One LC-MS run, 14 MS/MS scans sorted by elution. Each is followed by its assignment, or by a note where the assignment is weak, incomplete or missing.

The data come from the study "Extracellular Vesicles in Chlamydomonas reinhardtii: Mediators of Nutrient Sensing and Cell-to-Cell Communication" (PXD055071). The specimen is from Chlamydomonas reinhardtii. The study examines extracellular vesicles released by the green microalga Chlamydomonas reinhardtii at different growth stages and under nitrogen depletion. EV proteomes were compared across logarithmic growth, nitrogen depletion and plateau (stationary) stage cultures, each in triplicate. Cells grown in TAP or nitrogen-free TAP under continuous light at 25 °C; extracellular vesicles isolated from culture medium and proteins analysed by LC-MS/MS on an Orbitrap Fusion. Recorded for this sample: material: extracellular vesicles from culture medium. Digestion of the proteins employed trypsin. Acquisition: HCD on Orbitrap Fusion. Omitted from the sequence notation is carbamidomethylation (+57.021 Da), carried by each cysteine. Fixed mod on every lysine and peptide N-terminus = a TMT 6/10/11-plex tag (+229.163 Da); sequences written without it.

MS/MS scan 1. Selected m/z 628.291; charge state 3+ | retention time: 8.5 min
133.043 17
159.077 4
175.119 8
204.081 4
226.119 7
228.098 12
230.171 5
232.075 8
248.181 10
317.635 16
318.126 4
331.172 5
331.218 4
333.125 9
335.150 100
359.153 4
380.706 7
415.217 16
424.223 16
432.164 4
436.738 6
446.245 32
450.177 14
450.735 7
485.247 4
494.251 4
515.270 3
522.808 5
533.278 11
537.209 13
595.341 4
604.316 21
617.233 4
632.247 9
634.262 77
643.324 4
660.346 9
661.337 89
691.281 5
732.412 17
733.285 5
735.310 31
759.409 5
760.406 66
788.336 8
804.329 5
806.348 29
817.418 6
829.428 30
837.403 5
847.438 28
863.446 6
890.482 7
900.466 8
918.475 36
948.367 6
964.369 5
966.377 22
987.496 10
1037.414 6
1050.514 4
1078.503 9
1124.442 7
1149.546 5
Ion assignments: 175.119 (y1) | 335.150 (y2) | 331.218 (b1) | 446.245 (b2) | 533.278 (b3) | 604.316 (b4) | 661.337 (b5) | 760.406 (b6) | 847.438 (b7) | 918.475 (b8) | 1078.503 (b9) | 1149.546 (b10) | 318.126 (y2-NH3) | 432.164 (y3-NH3) | 359.153 (y6-NH3^2) | 788.336 (y7-NH3) | 948.367 (y8-NH3) | 515.270 (b3-H2O) | 643.324 (b5-H2O) | 829.428 (b7-H2O) | 900.466 (b8-H2O) | 732.412 (a6) | 890.482 (a8) | 1050.514 (a9) | 159.077 (internal SA) | 204.081 (internal AC-CO) | 232.075 (internal AC) | 333.125 (internal CAT) | 133.043 (C(cam) immonium) | 230.171 (cleaved tag)
Call: TN[Deamidated]SAGVSACATPSNCR - 99%
Share of listed intensity explained: 59%
Order taken from the database: T11-N14

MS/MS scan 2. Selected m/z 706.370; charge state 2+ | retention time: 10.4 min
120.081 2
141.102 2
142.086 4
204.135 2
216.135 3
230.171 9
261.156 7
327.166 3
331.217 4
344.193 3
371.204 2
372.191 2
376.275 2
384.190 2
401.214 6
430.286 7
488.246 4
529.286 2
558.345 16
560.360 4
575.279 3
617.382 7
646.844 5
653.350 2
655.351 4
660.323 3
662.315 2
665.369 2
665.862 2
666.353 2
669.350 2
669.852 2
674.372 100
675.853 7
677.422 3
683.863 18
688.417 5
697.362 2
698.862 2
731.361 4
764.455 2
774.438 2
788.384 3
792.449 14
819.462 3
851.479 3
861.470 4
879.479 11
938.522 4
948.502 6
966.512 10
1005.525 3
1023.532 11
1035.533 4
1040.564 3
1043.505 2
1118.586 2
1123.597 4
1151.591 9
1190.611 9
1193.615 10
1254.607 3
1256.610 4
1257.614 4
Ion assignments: 376.275 (y1) | 560.360 (y3) | 617.382 (y4) | 688.417 (y5) | 819.462 (y6) | 948.502 (y7) | 1035.533 (y8) | 660.323 (b4-CH4SO) | 731.361 (b5-CH4SO) | 788.384 (b6-CH4SO) | 674.372 (parent-CH4SO^2) | 697.362 (parent-H2O^2) | 230.171 (cleaved tag)
Call: M[Oxidation]SEMAGPSK - 90%
Share of listed intensity explained: 39%
Order taken from the database: P7-S8

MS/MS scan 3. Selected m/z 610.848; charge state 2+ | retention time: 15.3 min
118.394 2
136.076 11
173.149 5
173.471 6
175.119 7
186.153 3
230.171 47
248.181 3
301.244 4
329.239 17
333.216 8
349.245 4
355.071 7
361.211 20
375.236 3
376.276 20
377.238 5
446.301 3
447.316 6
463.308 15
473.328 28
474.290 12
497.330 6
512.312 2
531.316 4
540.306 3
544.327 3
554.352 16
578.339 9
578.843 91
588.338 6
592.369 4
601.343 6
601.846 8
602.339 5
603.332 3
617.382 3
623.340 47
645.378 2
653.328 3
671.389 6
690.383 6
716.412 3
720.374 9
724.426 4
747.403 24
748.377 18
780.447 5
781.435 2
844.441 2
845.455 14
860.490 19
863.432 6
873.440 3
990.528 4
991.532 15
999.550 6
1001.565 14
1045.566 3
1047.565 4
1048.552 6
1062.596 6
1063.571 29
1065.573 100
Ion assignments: 175.119 (y1) | 375.236 (y3) | 544.327 (b3) | 645.378 (b4) | 716.412 (b5) | 845.455 (b6) | 1045.566 (b8) | 617.382 (a4) | 601.343 (parent-H2O^2) | 230.171 (cleaved tag) | 601.846 (parent-H2O^2 iso1)
Call: SNLTAELSR selected as M+1 - 45%

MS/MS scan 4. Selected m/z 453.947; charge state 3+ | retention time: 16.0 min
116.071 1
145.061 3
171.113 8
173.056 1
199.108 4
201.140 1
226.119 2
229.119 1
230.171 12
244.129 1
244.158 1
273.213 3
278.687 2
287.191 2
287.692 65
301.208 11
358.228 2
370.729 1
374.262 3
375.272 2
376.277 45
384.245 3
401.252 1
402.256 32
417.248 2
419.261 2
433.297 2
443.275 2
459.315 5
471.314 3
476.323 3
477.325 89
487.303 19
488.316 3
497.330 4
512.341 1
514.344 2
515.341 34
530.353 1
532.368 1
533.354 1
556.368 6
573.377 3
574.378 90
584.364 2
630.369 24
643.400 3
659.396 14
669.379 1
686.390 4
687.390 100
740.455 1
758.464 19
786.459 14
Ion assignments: 376.277 (y1) | 477.325 (y2) | 574.378 (y3) | 287.692 (y3^2) | 301.208 (b1) | 402.256 (b2) | 515.341 (b3) | 630.369 (b4) | 687.390 (b5) | 786.459 (b6) | 459.315 (y2-H2O) | 556.368 (y3-H2O) | 278.687 (y3-H2O^2) | 384.245 (b2-H2O) | 497.330 (b3-H2O) | 669.379 (b5-H2O) | 273.213 (a1) | 374.262 (a2) | 659.396 (a5) | 758.464 (a6) | 145.061 (internal N[Deamidated]G-CO) | 171.113 (internal PT-CO) | 173.056 (internal N[Deamidated]G) | 199.108 (internal PT) | 229.119 (internal IN[Deamidated]) | 230.171 (cleaved tag)
Call: ATIN[Deamidated]GVPTK - 99%
Share of listed intensity explained: 89%
Order taken from the database: none

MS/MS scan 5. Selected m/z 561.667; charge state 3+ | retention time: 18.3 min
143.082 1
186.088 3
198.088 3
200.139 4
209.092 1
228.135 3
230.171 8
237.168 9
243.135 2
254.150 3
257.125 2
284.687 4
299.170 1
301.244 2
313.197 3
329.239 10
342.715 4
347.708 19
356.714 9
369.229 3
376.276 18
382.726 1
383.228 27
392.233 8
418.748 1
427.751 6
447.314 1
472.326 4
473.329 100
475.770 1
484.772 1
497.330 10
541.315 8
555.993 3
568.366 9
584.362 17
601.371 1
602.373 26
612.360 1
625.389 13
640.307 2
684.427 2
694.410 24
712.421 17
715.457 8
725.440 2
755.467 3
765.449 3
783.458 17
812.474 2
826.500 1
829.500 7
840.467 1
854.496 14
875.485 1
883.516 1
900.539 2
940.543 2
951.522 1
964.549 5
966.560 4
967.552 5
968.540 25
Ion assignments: 376.276 (y1) | 473.329 (y2) | 237.168 (y2^2) | 602.373 (y3) | 715.457 (y4) | 829.500 (y5) | 900.539 (y6) | 329.239 (b1) | 497.330 (b3) | 568.366 (b4) | 625.389 (b5) | 712.421 (b6) | 783.458 (b7) | 854.496 (b8) | 968.540 (b9) | 584.362 (y3-H2O) | 812.474 (y5-NH3) | 883.516 (y6-NH3) | 694.410 (b6-H2O) | 765.449 (b7-H2O) | 301.244 (a1) | 684.427 (a6) | 755.467 (a7) | 826.500 (a8) | 940.543 (a9) | 555.993 (parent-NH3^3) | 143.082 (internal AA) | 186.088 (internal AN) | 200.139 (internal NI-CO) | 228.135 (internal NI) | 243.135 (internal IQ[Deamidated]) | 257.125 (internal AAN) | 299.170 (internal ANI) | 230.171 (cleaved tag)
Call: VPAAGSAANIQ[Deamidated]PK - 99%
Share of listed intensity explained: 74%
Organism: Chlamydomonas reinhardtii
Order taken from the database: P2-A3

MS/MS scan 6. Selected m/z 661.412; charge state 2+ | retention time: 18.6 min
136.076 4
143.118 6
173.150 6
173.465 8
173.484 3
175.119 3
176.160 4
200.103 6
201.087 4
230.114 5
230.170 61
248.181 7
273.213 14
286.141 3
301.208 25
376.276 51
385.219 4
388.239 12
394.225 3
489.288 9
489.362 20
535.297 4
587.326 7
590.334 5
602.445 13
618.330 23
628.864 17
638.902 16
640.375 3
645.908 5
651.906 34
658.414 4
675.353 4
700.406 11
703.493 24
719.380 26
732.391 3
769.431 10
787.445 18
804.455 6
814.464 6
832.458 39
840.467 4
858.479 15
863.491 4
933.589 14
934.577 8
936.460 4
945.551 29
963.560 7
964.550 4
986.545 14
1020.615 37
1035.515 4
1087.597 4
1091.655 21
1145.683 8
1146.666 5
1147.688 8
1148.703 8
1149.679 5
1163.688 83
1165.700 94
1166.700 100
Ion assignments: 376.276 (y1) | 489.362 (y2) | 602.445 (y3) | 703.493 (y4) | 933.589 (y6) | 1020.615 (y7) | 301.208 (b1) | 388.239 (b2) | 489.288 (b3) | 618.330 (b4) | 719.380 (b5) | 832.458 (b6) | 945.551 (b7) | 273.213 (a1) | 590.334 (a4) | 651.906 (parent-H2O^2) | 230.170 (cleaved tag)
Call: ASTETLLK selected as M+1 - 99%
Share of listed intensity explained: 43%
Order taken from the database: none

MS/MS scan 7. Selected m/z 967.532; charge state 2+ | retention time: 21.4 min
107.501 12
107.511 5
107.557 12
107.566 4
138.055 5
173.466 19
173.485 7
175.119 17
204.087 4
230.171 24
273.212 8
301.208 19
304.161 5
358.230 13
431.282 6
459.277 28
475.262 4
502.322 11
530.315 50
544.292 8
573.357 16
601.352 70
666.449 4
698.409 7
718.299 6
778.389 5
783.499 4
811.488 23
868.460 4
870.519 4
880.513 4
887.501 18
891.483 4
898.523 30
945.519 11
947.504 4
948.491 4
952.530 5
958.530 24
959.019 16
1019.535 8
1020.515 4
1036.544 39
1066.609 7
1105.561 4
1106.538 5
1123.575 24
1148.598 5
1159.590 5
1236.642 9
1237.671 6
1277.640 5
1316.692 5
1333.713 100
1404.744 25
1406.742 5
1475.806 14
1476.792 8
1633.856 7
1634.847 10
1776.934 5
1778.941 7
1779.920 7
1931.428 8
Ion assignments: no assignments
Call: unidentified

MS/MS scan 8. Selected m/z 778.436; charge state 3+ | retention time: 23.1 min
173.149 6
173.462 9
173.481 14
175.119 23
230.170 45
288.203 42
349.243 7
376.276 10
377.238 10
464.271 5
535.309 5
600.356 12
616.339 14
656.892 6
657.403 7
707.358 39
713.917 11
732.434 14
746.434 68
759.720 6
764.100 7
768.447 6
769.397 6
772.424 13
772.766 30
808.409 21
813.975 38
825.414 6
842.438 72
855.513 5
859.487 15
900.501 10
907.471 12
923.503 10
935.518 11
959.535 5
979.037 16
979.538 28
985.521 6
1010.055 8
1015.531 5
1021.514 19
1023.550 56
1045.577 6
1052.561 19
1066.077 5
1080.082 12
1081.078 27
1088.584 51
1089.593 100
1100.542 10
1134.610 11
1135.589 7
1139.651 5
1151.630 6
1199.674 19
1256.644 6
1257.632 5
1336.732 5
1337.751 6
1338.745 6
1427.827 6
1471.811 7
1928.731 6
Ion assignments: 175.119 (y1) | 288.203 (y2) | 616.339 (y5) | 842.438 (y7) | 600.356 (y8^2) | 656.892 (y9^2) | 713.917 (y10^2) | 813.975 (y12^2) | 935.518 (y15^2) | 979.037 (y16^2) | 377.238 (b1) | 464.271 (b2) | 535.309 (b3) | 707.358 (b5) | 808.409 (b6) | 907.471 (b7) | 1021.514 (b8) | 1134.610 (b9) | 746.434 (b10^2) | 859.487 (b12^2) | 923.503 (b13^2) | 1023.550 (b15^2) | 1080.082 (b16^2) | 825.414 (y7-NH3) | 349.243 (a1) | 772.424 (parent-H2O^3) | 772.766 (parent-NH3^3) | 230.170 (cleaved tag) | 979.538 (y16^2 iso1)
Call: FSAGDTVNIKPEQAELR - 99%
Share of listed intensity explained: 61%
Order taken from the database: G4-D5, P11-E12, A14-E15

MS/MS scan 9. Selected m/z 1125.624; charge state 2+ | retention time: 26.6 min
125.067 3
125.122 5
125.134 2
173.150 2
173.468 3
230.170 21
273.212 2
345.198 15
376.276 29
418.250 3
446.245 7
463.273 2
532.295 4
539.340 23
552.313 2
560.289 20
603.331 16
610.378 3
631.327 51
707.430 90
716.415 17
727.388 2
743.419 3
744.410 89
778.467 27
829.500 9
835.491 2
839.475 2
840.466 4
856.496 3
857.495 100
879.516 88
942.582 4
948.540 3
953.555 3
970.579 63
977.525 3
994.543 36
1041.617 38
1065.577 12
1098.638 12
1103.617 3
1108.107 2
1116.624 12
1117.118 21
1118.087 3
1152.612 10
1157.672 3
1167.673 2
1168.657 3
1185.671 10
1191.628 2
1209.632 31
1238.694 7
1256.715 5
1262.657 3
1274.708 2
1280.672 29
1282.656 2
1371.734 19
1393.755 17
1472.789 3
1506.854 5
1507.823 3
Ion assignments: 376.276 (y1) | 539.340 (y2) | 610.378 (y3) | 707.430 (y4) | 778.467 (y5) | 879.516 (y6) | 994.543 (y7) | 1065.577 (y8) | 1152.612 (y9) | 1209.632 (y10) | 1280.672 (y11) | 1393.755 (y12) | 345.198 (b1) | 446.245 (b2) | 560.289 (b3) | 631.327 (b4) | 744.410 (b5) | 857.495 (b6) | 970.579 (b7) | 1041.617 (b8) | 1098.638 (b9) | 1185.671 (b10) | 1256.715 (b11) | 1371.734 (b12) | 1472.789 (b13) | 977.525 (y7-NH3) | 1191.628 (y10-H2O) | 1262.657 (y11-H2O) | 727.388 (b5-NH3) | 840.466 (b6-NH3) | 953.555 (b7-NH3) | 1238.694 (b11-H2O) | 418.250 (a2) | 532.295 (a3) | 603.331 (a4) | 716.415 (a5) | 829.500 (a6) | 942.582 (a7) | 1157.672 (a10) | 1116.624 (parent-H2O^2) | 1117.118 (parent-NH3^2) | 230.170 (cleaved tag)
Call: DTNALLLAGSAN[Deamidated]TAPAYK - 99%
Share of listed intensity explained: 94%
Order taken from the database: none

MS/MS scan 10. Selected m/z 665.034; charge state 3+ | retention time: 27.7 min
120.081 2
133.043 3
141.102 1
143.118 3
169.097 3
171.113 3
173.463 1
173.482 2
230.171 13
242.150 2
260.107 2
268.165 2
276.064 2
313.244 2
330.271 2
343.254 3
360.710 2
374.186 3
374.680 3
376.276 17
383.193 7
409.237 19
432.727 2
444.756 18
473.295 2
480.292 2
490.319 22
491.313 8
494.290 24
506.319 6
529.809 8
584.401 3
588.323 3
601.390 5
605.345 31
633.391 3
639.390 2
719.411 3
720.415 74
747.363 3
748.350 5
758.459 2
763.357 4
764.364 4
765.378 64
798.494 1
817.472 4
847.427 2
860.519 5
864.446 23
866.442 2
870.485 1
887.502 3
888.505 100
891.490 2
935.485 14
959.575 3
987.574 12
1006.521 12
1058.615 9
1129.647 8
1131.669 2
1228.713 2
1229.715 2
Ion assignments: 376.276 (y1) | 490.319 (y2) | 605.345 (y3) | 765.378 (y4) | 383.193 (y4^2) | 864.446 (y5) | 432.727 (y5^2) | 935.485 (y6) | 1006.521 (y7) | 343.254 (b1) | 506.319 (b2) | 720.415 (b4) | 817.472 (b5) | 888.505 (b6) | 987.574 (b7) | 1058.615 (b8) | 1129.647 (b9) | 1228.713 (b10) | 473.295 (y2-NH3) | 588.323 (y3-NH3) | 747.363 (y4-H2O) | 748.350 (y4-NH3) | 374.680 (y4-NH3^2) | 847.427 (y5-NH3) | 959.575 (a7) | 141.102 (internal PA-CO) | 143.118 (internal AV-CO) | 169.097 (internal PA) | 171.113 (internal AV) | 242.150 (internal AVA) | 260.107 (internal VC) | 268.165 (internal PAV) | 276.064 (internal CN[Deamidated]) | 133.043 (C(cam) immonium) | 230.171 (cleaved tag) | 1229.715 (b10 iso1)
Call: LYVDPAVAAVCN[Deamidated]NK - 90%; alternatively LYVDPAVAAVCNN[Deamidated]K - 10%
The fragments leave the site open.
Share of listed intensity explained: 78%
Organism: Chlamydomonas reinhardtii
Order taken from the database: V3-D4

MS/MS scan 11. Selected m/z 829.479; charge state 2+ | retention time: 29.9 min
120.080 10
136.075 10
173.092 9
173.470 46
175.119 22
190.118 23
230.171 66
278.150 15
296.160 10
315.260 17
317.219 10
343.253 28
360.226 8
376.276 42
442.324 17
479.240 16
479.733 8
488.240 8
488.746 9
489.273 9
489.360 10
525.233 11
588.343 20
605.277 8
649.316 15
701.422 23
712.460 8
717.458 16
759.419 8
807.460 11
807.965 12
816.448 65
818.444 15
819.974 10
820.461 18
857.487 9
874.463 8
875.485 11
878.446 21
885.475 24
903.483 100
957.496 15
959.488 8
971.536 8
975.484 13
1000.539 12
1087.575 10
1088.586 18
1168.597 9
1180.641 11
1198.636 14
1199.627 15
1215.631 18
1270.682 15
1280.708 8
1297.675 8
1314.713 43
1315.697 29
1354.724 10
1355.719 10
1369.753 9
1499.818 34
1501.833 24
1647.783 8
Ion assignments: 175.119 (y1) | 1000.539 (y9) | 1087.575 (y10) | 1215.631 (y11) | 1314.713 (y12) | 343.253 (b1) | 442.324 (b2) | 857.487 (b6) | 971.536 (b7) | 1270.682 (b10) | 1369.753 (b11) | 1297.675 (y12-NH3) | 315.260 (a1) | 819.974 (parent-H2O^2) | 820.461 (parent-NH3^2) | 230.171 (cleaved tag) | 1088.586 (y10 iso1)
Call: IVQSAENLGEVLR selected as M+1 - 99%
Share of listed intensity explained: 28%
Organism: Chlamydomonas reinhardtii
Order taken from the database: A5-E6, L8-E10

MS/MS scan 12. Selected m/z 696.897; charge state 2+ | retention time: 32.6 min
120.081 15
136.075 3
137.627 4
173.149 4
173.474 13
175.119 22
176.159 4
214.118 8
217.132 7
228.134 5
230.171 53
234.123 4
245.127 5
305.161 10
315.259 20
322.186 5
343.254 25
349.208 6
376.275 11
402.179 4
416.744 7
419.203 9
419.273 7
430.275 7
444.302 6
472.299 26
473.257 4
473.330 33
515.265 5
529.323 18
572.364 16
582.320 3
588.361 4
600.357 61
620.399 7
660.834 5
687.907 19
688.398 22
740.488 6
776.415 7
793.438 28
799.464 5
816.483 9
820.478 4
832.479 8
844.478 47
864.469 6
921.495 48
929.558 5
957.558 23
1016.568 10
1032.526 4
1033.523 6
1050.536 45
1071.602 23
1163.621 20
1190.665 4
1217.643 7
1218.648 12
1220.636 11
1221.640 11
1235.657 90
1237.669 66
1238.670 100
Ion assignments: 175.119 (y1) | 322.186 (y2) | 793.438 (y6) | 864.469 (y7) | 921.495 (y8) | 1050.536 (y9) | 343.254 (b1) | 472.299 (b2) | 529.323 (b3) | 600.357 (b4) | 844.478 (b6) | 957.558 (b7) | 1071.602 (b8) | 305.161 (y2-NH3) | 419.203 (y3-NH3) | 776.415 (y6-NH3) | 1032.526 (y9-H2O) | 1033.523 (y9-NH3) | 315.259 (a1) | 444.302 (a2) | 572.364 (a4) | 816.483 (a6) | 217.132 (internal PF-CO) | 228.134 (internal LN) | 245.127 (internal PF) | 120.081 (F immonium) | 230.171 (cleaved tag)
Call: LEGAPFLNFR - 99%
Share of listed intensity explained: 50%
Organism: Chlamydomonas reinhardtii
Order taken from the database: P5-F6

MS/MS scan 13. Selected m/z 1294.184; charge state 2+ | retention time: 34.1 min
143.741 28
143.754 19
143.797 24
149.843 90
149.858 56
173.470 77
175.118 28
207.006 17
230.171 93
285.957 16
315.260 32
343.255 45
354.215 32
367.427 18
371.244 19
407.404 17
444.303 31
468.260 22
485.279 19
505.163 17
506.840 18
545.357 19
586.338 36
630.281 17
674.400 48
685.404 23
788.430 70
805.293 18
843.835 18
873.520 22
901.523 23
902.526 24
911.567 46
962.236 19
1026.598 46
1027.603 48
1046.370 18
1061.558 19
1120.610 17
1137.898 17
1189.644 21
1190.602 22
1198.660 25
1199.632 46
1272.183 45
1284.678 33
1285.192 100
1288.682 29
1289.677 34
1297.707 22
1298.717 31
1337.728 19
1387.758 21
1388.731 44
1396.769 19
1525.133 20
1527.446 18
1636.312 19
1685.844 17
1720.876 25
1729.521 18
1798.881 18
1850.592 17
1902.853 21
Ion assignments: 175.118 (y1) | 371.244 (y3) | 485.279 (y4) | 586.338 (y5) | 685.404 (y6) | 911.567 (y8) | 1026.598 (y9) | 1198.660 (y11) | 1297.707 (y12) | 1396.769 (y13) | 1685.844 (y15) | 343.255 (b1) | 444.303 (b2) | 545.357 (b3) | 674.400 (b4) | 788.430 (b5) | 901.523 (b6) | 1061.558 (b7) | 1190.602 (b8) | 1289.677 (b9) | 1388.731 (b10) | 354.215 (y3-NH3) | 468.260 (y4-NH3) | 315.260 (a1) | 1284.678 (parent-H2O^2) | 1285.192 (parent-NH3^2) | 230.171 (cleaved tag) | 902.526 (b6 iso1) | 1027.603 (y9 iso1) | 1298.717 (y12 iso1)
Call: LTTENICQ[Deamidated]VVGDDILVTNPVR selected as M+1 - 90%
Share of listed intensity explained: 55%
Order taken from the database: G11-D12, P19-V20

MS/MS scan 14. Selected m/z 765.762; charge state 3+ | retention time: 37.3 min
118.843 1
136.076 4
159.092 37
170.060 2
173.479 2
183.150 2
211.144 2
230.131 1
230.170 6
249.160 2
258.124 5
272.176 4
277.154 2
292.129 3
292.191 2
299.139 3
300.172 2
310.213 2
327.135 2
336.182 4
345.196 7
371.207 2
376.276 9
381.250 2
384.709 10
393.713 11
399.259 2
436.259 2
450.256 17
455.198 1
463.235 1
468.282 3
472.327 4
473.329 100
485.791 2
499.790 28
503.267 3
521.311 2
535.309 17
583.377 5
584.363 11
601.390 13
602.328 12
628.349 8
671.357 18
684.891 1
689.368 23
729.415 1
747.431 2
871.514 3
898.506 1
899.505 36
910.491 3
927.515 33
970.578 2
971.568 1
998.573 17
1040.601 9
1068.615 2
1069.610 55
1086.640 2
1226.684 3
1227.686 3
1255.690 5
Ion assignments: 376.276 (y1) | 473.329 (y2) | 601.390 (y3) | 927.515 (y5) | 1040.601 (y6) | 1226.684 (y7) | 345.196 (b1) | 503.267 (b3) | 689.368 (b5) | 899.505 (b7) | 998.573 (b8) | 1069.610 (b9) | 1255.690 (b10) | 583.377 (y3-H2O) | 584.363 (y3-NH3) | 747.431 (y4-NH3) | 910.491 (y5-NH3) | 671.357 (b5-H2O) | 871.514 (a7) | 970.578 (a8) | 183.150 (internal PL-CO) | 211.144 (internal PL) | 230.131 (internal AW-CO) | 249.160 (internal IY-CO) | 258.124 (internal AW) | 272.176 (internal WI-CO) | 277.154 (internal IY) | 292.129 (internal YQ) | 299.139 (internal YY-CO) | 300.172 (internal WI) | 310.213 (internal PLV) | 327.135 (internal YY) | 371.207 (internal AWI) | 381.250 (internal PLVA) | 463.235 (internal WIY) | 136.076 (Y immonium) | 159.092 (W immonium) | 230.170 (cleaved tag) | 1227.686 (y7 iso1)
Call: N[Deamidated]SAVSPLVAWIYYQPK - 99%
Share of listed intensity explained: 76%
Organism: Chlamydomonas reinhardtii
Order taken from the database: S2-A3, V4-S5, P6-L7